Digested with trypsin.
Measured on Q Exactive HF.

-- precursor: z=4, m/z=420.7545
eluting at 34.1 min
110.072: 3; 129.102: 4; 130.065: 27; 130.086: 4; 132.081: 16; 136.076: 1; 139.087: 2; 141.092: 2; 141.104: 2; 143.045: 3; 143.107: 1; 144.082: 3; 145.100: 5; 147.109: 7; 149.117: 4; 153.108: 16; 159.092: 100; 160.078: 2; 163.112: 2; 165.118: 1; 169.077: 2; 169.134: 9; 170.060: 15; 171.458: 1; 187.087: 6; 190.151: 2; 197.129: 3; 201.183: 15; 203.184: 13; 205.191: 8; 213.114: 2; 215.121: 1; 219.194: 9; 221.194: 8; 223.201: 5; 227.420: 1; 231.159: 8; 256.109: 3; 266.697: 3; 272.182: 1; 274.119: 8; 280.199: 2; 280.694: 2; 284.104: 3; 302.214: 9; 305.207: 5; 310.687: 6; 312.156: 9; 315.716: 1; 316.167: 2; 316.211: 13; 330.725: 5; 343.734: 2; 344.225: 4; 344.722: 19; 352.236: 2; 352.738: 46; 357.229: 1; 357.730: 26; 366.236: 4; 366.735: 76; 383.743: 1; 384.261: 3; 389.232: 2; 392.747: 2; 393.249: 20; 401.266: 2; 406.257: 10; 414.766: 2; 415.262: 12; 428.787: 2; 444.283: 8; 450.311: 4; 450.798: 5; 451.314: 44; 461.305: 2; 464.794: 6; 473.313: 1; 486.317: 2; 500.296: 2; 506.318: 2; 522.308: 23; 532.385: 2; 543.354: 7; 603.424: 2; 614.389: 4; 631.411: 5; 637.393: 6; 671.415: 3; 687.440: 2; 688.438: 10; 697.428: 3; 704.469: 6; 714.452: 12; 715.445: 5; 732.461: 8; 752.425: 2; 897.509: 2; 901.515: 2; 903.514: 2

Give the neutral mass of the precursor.
1678.989 Da; that is (m/z − 1.00728) times 4.

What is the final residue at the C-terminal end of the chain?
Lysine, symbol K.

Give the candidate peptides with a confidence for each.
[+304.2054]-RVATPVDWK[+304.2054]
Assignment confidence: 99%

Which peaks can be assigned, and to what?
| m/z | ion |
|---|---|
| 451.314 | y1 |
| 637.393 | y2 |
| 752.425 | y3 |
| 461.305 | b1 |
| 231.159 | b1^2+ |
| 280.694 | b2^2+ |
| 631.411 | b3 |
| 316.211 | b3^2+ |
| 732.461 | b4 |
| 366.735 | b4^2+ |
| 415.262 | b5^2+ |
| 464.794 | b6^2+ |
| 522.308 | b7^2+ |
| 310.687 | y2-NH3^2+ |
| 543.354 | b2-NH3 |
| 272.182 | b2-NH3^2+ |
| 614.389 | b3-NH3 |
| 714.452 | b4-H2O |
| 357.730 | b4-H2O^2+ |
| 406.257 | b5-H2O^2+ |
| 532.385 | a2 |
| 603.424 | a3 |
| 704.469 | a4 |
| 312.156 | internal PVD |
| 159.092 | imm. W |

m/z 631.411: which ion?
Ion b3 is the peak at m/z 631.411: the first 3 residues (RVA), charge 1+.

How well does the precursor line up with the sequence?
The computed m/z is 420.7568; the error is therefore -5.4 ppm.

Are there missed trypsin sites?
Missed sites: 1, after R1.